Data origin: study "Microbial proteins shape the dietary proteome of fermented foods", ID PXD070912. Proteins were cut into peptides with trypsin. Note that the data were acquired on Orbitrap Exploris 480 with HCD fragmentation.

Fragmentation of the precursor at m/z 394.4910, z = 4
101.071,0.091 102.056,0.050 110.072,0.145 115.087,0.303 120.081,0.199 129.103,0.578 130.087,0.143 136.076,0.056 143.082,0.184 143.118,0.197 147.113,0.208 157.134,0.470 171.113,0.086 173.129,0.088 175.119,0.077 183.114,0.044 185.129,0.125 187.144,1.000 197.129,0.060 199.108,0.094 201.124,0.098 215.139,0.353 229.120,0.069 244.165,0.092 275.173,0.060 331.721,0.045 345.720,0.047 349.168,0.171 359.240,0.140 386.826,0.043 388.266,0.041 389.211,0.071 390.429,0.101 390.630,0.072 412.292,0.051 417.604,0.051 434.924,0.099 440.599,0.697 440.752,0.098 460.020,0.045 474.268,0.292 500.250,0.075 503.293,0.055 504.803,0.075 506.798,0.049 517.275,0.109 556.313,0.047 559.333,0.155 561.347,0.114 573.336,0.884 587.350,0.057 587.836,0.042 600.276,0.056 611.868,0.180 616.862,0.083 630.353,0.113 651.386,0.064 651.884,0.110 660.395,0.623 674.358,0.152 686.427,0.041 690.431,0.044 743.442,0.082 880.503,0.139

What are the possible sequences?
{"AAIPTIKHLIQNGAK": "99%"}

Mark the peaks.
101.071 (immonium Q) | 110.072 (immonium H) | 115.087 (a2) | 129.103 (y1-H2O) | 130.087 (y1-NH3) | 143.082 (b2) | 147.113 (y1) | 201.124 (y2-NH3) | 275.173 (y3) | 389.211 (y4) | 440.599 (y12 3+) | 440.752 (y8 2+) | 500.250 (y5-NH3) | 504.803 (y9 2+) | 517.275 (y5) | 561.347 (y10 2+) | 611.868 (y11 2+) | 630.353 (y6) | 651.386 (y12-H2O 2+) | 651.884 (y12-NH3 2+) | 660.395 (y12 2+) | 690.431 (int. PTIKHL) | 743.442 (y7) | 880.503 (y8)

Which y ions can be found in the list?
y1, y3, y4, y5, y6, y7, y8, y9, y10, y11 and y12.

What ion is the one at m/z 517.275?
The signal at m/z 517.275 corresponds to y5, namely the last 5 residues (QNGAK), charge 1+.